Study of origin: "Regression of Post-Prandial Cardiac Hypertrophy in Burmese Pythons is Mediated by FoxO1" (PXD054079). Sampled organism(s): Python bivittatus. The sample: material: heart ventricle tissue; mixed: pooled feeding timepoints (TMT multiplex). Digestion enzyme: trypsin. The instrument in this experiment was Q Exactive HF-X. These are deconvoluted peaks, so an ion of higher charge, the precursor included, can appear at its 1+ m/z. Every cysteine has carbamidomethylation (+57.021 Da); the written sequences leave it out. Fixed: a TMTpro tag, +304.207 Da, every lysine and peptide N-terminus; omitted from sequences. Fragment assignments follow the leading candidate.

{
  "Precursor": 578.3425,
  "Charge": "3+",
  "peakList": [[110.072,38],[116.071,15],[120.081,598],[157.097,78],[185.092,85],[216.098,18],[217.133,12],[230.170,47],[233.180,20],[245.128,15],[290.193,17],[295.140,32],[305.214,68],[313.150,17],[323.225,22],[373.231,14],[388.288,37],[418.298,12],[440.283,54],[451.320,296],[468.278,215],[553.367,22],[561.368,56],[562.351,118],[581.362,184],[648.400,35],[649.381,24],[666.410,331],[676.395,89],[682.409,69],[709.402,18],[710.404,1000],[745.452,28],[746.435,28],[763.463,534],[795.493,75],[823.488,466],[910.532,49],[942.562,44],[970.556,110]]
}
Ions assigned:
mz,ion
451.320,y1
290.193,y2++
666.410,y3
763.463,y4
910.532,y5
468.278,b1
581.362,b2
710.404,b3
823.488,b4
970.556,b5
561.368,y2-H2O
562.351,y2-NH3
648.400,y3-H2O
649.381,y3-NH3
745.452,y4-H2O
746.435,y4-NH3
373.231,y4-H2O++
440.283,a1
553.367,a2
682.409,a3
795.493,a4
942.562,a5
157.097,int PS-CO
185.092,int PS
216.098,int SQ
217.133,int FP-CO
245.128,int FP
295.140,int PSQ-H2O
313.150,int PSQ
120.081,imm(F)
305.214,cleaved tag
Rank 1: YIEIFPSQK 99%
Monoisotopic mass: 1732.0057 Da
Precursor mass error: +0.0 ppm
Bond coverage: 8 of 8
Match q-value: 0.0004
Source protein: G-rich sequence factor 1 (GRSF1, A0A9F2RAJ3)
Residues: 197-205
Organism: Python bivittatus